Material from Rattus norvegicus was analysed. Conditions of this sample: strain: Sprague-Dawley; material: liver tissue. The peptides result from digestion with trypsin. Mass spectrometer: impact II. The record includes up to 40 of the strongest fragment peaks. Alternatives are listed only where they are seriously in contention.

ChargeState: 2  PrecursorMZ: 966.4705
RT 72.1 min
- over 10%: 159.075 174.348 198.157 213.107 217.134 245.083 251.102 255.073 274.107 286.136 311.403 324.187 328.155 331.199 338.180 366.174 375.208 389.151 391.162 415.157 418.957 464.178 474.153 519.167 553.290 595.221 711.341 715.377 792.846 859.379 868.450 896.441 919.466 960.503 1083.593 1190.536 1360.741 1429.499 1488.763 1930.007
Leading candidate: GIDASDYQTIQVFYPSK
How sure: fairly confident
Chemical formula: C88H130N20O29
Protein: Prolyl endopeptidase (Prep, O70196)
Residues: 429-445
Species: Rattus norvegicus
Neutral mass: 1930.926 Da
Ion assignments:
331.199,y3
868.450,y7
1488.763,y12
286.136,b3